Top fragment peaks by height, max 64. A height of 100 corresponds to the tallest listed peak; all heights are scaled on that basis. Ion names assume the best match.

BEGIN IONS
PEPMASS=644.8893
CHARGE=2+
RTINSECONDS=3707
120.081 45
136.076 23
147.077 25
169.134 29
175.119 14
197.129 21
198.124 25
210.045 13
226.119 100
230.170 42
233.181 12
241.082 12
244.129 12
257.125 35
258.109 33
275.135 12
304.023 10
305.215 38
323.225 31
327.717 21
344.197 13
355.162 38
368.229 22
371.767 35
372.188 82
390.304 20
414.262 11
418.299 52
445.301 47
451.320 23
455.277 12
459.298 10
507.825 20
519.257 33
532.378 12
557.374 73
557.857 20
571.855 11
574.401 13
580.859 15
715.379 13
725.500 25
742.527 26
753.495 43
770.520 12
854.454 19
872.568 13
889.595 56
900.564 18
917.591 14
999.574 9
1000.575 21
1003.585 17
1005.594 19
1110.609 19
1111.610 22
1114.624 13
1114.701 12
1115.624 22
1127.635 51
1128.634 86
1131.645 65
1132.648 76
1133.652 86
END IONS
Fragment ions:
| m/z | ion |
|---|---|
| 147.077 | y1 +Q |
| 275.135 | y2 +Q |
| 372.188 | y3 +P |
| 519.257 | y4 +F |
| 715.379 | y6 +PV |
| 418.299 | b1 +[TMTpro]-I |
| 574.401 | b2 +R |
| 770.520 | b4 +PV |
| 917.591 | b5 +F |
| 459.298 | b5²⁺ |
| 507.825 | b6²⁺ +P |
| 571.855 | b7²⁺ +Q |
| 257.125 | y2-H2O |
| 258.109 | y2-NH3 |
| 355.162 | y3-NH3 |
| 854.454 | y7-NH3 |
| 557.374 | b2-NH3 |
| 753.495 | b4-NH3 |
| 900.564 | b5-NH3 |
| 390.304 | a1 |
| 742.527 | a4 |
| 889.595 | a5 |
| 344.197 | int(PVF) |
| 120.081 | immonium F |
| 305.215 | tag ion |
Top candidate: [TMTpro]-IRPVFPQQ - high
Modified residues: a TMTpro tag on the N-terminus; Formula: C54[13C]7H98N14[15N]2O14; Monoisotopic mass: 1287.7624 Da; Error: +1.3 ppm; Explained intensity: 40%; Bond coverage: 6 of 7; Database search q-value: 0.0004; Protein: Fibrinogen beta chain (Fgb, P14480); Neutral mass: 1287.764 Da; Stretches of unproven order: P3-V4

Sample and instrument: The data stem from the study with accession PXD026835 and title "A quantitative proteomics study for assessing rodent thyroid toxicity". Sample species: Rattus norvegicus. The sample: strain: Wistar (RjHan:WI), male; material: liver; fraction: 1. The peptides result from digestion with trypsin. Spectra from Q Exactive HF, fragmentation method HCD.